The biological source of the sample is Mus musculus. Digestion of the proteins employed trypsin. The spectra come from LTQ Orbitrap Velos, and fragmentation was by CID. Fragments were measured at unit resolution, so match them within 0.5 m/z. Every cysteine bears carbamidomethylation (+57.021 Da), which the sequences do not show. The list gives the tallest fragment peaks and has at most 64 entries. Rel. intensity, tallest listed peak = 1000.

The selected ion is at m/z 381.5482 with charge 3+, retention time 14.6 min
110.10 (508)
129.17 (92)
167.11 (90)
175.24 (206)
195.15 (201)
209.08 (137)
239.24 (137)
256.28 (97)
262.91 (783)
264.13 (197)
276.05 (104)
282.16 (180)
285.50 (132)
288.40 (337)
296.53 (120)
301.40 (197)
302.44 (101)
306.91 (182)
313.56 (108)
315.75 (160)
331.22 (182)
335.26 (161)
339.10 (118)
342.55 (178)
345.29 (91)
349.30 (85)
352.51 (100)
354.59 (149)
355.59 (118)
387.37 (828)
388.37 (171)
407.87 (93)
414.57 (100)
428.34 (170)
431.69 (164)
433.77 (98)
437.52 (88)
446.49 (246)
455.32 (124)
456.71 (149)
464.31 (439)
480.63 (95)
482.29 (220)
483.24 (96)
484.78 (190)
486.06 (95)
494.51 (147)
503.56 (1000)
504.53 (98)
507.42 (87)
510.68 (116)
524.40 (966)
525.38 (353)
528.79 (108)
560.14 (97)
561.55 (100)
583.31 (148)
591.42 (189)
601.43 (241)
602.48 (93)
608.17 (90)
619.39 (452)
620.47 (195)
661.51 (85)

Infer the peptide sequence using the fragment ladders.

At charge 3+, a precursor m/z of 381.5482 gives a neutral mass of 1141.623 Da.

The y-ion series, read from the C-terminus, with a start of 19.018 (water plus a proton):
y1 175.24: +156.22 = R
y2 288.40: +113.16 = L/I
y3 387.37: +98.97 = V
y4 524.40: +137.03 = H
y5 661.51: +137.11 = H
End of the y ladder to MH+: 481.12 = a stretch of undetermined residues

Starting from a proton (1.007), the b series reads from the N-terminus:
b2 195.15: +194.14 = a mass that would fit G + H, or P + P
b3 282.16: +87.01 = S
b5 482.29: +200.13 = a mass that would fit A + E, or L/I + S, or T + V
b6 619.39: +137.10 = H

So far the sequence reads [194.14 Da]S[200.13 Da]HHVLR, with masses in place of the unread parts. L is written for L/I.

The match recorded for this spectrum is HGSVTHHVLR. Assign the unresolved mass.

194.14 Da is HG, whose residues add up to 194.080.
200.13 Da is VT, whose residues add up to 200.116.
Total: 1141.610 Da calculated, 1141.623 Da from the precursor.

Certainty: firm
Annotated peaks:
175.24	y1 +R
288.40	y2 +L
387.37	y3 +V
524.40	y4 +H
262.91	y4^2
661.51	y5 +H
503.56	y9^2
195.15	b2 +HG
282.16	b3 +S
482.29	b5 +VT
619.39	b6 +H
428.34	b8^2 +HV
484.78	b9^2 +L
507.42	y4-NH3
464.31	b5-H2O
110.10	H immonium
388.37	y3 13C
483.24	b5 13C
525.38	y4 13C
620.47	b6 13C